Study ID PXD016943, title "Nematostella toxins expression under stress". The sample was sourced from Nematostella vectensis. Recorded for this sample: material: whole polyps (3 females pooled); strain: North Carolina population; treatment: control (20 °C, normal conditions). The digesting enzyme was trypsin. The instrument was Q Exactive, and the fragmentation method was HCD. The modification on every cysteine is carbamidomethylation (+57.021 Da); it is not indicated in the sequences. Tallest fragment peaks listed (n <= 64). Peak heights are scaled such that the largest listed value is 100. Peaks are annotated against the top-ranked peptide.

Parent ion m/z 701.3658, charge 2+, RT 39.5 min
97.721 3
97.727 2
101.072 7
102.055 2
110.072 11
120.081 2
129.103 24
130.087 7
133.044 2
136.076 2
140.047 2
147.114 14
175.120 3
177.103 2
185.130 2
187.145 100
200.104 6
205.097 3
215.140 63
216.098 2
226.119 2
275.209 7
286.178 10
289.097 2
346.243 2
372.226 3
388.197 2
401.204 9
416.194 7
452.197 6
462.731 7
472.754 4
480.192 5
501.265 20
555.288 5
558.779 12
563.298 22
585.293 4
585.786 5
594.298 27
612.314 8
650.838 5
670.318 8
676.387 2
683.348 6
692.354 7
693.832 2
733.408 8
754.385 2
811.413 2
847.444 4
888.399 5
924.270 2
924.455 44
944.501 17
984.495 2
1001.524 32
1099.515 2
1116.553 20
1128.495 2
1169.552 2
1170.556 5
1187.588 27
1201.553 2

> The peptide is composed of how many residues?
14 amino acid residues.

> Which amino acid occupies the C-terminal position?
That is lysine (K).

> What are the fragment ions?
129.103 (y1-H2O), 130.087 (y1-NH3), 133.044 (imm. C(cam)), 147.114 (y1), 185.130 (internal LA), 187.145 (a2), 215.140 (b2), 275.209 (y2), 286.178 (b3), 289.097 (internal GCA), 346.243 (y3), 401.204 (b4), 472.754 (y9(2+)), 501.265 (y10(2+)), 558.779 (y11(2+)), 563.298 (y5), 585.293 (y12-H2O(2+)), 585.786 (y12-NH3(2+)), 594.298 (y12(2+)), 650.838 (y13(2+)), 676.387 (y6), 692.354 (parent-H2O(2+)), 733.408 (y7), 847.444 (y8), 944.501 (y9), 984.495 (y10-NH3), 1001.524 (y10), 1099.515 (y11-NH3), 1116.553 (y11), 1170.556 (y12-NH3), 1187.588 (y12)

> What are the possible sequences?
1) TLADGPNGIGCAKK (firm)

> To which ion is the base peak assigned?
Identity of m/z 187.145: a2 - the first 2 residues (TL), charge 1+, minus CO.